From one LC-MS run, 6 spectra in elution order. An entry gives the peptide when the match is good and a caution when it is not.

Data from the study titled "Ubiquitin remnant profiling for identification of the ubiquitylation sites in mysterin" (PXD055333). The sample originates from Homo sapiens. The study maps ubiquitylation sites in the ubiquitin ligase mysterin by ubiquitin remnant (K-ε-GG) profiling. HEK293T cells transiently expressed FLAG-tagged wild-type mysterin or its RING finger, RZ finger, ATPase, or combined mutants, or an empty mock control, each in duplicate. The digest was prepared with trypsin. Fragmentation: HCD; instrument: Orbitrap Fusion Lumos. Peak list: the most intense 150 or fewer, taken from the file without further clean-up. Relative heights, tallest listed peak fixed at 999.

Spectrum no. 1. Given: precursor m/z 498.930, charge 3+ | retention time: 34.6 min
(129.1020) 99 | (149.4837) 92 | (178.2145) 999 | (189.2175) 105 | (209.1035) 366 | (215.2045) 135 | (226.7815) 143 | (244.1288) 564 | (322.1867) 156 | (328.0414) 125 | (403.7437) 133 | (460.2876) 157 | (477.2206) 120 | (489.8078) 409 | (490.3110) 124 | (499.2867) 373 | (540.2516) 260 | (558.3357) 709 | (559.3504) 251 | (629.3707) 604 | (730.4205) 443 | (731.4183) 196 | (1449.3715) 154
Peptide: HAQGEK[GG]TAGINVR
Match probability: 90%
Peak labels:
209.1035 b2
558.3357 y5
629.3707 y6
730.4205 y7
731.4183 y7 M+1

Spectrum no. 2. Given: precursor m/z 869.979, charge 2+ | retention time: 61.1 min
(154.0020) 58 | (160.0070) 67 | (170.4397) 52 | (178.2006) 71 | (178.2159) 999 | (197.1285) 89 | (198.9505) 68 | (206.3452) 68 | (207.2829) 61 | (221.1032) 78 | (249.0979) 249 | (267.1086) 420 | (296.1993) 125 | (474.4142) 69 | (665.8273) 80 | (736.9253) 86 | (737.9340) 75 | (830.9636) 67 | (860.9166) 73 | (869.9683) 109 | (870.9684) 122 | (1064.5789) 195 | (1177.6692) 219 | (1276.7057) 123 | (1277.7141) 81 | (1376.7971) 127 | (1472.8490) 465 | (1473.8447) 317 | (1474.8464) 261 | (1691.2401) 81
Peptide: EHPVVISK[GG]FIQEAK
Match probability: 50%
Other contenders: EHPVVISKFIQEAK[GG] 40%
Peak labels (top candidate):
197.1285 internal PV
249.0979 b2-H2O
267.1086 b2
296.1993 internal PVV
736.9253 y12++
1064.5789 y8
1177.6692 y9
1276.7057 y10
1277.7141 y10 M+1
1472.8490 y12
1473.8447 y12 M+1
1474.8464 y12 M+2

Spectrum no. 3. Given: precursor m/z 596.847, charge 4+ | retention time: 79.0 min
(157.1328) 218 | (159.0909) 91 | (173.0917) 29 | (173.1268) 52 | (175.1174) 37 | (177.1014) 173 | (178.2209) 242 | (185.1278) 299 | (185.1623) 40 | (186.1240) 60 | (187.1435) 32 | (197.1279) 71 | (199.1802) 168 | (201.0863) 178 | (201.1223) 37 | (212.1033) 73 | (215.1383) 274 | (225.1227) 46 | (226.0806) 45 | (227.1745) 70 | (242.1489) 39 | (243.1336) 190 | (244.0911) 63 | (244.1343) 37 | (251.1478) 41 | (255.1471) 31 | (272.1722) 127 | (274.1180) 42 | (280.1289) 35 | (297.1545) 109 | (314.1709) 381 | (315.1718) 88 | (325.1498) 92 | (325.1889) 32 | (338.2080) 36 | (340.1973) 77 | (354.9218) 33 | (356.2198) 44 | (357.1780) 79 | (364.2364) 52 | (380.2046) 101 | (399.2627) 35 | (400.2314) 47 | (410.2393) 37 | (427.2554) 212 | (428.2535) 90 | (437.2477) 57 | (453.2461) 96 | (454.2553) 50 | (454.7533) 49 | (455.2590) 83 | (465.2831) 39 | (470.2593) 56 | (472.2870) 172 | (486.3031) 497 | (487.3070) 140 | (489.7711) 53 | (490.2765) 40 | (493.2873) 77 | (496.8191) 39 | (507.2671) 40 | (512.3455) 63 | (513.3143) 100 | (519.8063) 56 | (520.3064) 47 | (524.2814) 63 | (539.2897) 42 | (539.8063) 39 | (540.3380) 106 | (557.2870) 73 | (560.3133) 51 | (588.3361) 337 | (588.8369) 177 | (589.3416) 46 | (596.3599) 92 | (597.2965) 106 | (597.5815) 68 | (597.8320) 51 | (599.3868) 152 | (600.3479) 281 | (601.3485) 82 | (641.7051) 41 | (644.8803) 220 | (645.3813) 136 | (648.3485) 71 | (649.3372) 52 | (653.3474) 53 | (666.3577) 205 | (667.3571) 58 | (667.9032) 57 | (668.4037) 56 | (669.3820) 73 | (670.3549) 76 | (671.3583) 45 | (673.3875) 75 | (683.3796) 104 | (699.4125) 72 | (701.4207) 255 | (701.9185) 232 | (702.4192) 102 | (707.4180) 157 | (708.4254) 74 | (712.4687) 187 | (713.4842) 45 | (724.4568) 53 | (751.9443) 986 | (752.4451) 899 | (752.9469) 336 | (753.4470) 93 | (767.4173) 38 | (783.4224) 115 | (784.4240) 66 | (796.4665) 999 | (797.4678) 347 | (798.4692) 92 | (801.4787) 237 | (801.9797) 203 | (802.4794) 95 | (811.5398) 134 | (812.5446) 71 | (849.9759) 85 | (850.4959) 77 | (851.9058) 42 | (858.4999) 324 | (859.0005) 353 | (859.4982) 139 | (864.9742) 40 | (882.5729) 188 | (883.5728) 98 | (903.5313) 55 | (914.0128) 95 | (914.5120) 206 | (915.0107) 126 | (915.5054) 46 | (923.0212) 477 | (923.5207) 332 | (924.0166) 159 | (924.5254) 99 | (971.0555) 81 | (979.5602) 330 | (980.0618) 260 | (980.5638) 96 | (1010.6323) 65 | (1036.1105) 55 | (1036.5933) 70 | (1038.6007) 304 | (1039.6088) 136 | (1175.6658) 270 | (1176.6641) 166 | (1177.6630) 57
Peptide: IAELLENVTLIHK[GG]PVSLQPR
Match probability: 99%
Peak labels:
157.1328 a2
173.0917 internal AE-CO
173.1268 internal VT-CO
175.1174 y1
185.1278 b2
187.1435 internal TL-CO
197.1279 internal PV
199.1802 internal LL-CO
201.0863 internal AE
201.1223 internal VT
215.1383 internal TL
225.1227 internal EL-H2O
226.0806 internal EN-H2O
227.1745 internal LL
242.1489 internal LQ
243.1336 internal EL
244.0911 internal EN
244.1343 internal EL M+1
255.1471 y2-NH3
272.1722 y2
314.1709 b3
315.1718 b3 M+1
338.2080 internal ELL-H2O
340.1973 internal K[GG]P
356.2198 internal ELL
357.1780 internal LEN
364.2364 internal LIH
380.2046 internal HK[GG]
399.2627 a4
400.2314 y3
427.2554 b4
428.2535 internal NVTL
465.2831 internal TLIH
470.2593 internal LLEN
493.2873 internal IHK[GG]
512.3455 a5
513.3143 y4
519.8063 y8++
520.3064 y8++ M+1
540.3380 b5
588.3361 y9++
588.8369 y9++ M+1
589.3416 y9++ M+2
600.3479 y5
601.3485 y5 M+1
644.8803 y10++
645.3813 y10++ M+1
669.3820 b6
699.4125 y6
701.4207 y11++
701.9185 y11++ M+1
702.4192 y11++ M+2
751.9443 y12++
752.4451 y12++ M+1
752.9469 y12++ M+2
753.4470 y12++ M+3
783.4224 b7
784.4240 b7 M+1
796.4665 y7
797.4678 y7 M+1
798.4692 y7 M+2
801.4787 y13++
801.9797 y13++ M+1
802.4794 y13++ M+2
858.4999 y14++
859.0005 y14++ M+1
859.4982 y14++ M+2
914.0128 y15-H2O++
914.5120 y15-NH3++
915.0107 y15-NH3++ M+1
915.5054 y15-NH3++ M+2
923.0212 y15++
923.5207 y15++ M+1
924.0166 y15++ M+2
924.5254 y15++ M+3
971.0555 y16-NH3++
979.5602 y16++
980.0618 y16++ M+1
980.5638 y16++ M+2
1036.1105 y17++
1038.6007 y8
1039.6088 y8 M+1
1175.6658 y9
1176.6641 y9 M+1
1177.6630 y9 M+2

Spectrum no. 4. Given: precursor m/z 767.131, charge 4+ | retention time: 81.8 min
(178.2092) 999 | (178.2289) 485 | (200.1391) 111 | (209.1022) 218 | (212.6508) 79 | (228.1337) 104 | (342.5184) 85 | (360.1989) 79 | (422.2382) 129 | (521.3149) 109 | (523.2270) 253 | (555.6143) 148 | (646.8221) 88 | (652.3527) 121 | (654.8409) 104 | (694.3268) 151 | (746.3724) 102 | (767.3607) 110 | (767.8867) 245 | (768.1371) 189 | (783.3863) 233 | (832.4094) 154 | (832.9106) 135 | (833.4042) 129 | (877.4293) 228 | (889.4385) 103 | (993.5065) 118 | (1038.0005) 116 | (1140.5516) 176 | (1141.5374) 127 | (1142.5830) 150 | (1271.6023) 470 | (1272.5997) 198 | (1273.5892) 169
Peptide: HAAENPGKYNILGTNTIMDK[GG]MMVAGFK
Match probability: 90%
Peak labels:
200.1391 internal NI-CO
209.1022 b2
228.1337 internal NI
342.5184 y8+++
422.2382 y4
521.3149 y5
523.2270 b5
652.3527 y6
654.8409 b12++
783.3863 y7
832.4094 b16-H2O++
832.9106 b16-H2O++ M+1
889.4385 b17-NH3++
1140.5516 y9
1271.6023 y10
1272.5997 y10 M+1

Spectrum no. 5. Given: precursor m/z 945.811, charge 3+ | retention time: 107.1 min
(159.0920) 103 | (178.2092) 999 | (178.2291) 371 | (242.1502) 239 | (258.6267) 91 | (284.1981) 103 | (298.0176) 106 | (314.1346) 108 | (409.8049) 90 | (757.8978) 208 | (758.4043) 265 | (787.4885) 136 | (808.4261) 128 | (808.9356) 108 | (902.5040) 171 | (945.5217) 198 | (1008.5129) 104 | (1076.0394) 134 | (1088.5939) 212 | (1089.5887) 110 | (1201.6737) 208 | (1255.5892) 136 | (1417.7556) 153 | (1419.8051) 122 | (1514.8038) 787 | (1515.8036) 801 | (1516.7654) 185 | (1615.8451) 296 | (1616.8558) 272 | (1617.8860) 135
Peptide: GILQYDMWNVTPTDLWDWK[GG]VLK
Match probability: 80%
Other contenders: GILQYDMWNVTPTDLWDWKVLK[GG] 5%
Peak labels (top candidate):
159.0920 imm W
284.1981 b3
314.1346 internal PTD
757.8978 y11++
758.4043 y11++ M+1
787.4885 y5
808.4261 y12++
902.5040 y6
1088.5939 y7
1089.5887 y7 M+1
1201.6737 y8
1417.7556 y10
1514.8038 y11
1515.8036 y11 M+1
1615.8451 y12
1616.8558 y12 M+1

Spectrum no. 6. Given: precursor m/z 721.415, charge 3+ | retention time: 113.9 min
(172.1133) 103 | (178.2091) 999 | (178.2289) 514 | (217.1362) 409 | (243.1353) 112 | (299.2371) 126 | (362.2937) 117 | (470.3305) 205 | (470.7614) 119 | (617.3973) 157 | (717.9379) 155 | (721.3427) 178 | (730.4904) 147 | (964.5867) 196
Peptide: MLEILEGK[GG]GLSFLFPLLK
Match probability: 60%
Peak labels:
217.1362 a2
470.3305 y4
617.3973 y5
730.4904 y6
964.5867 y8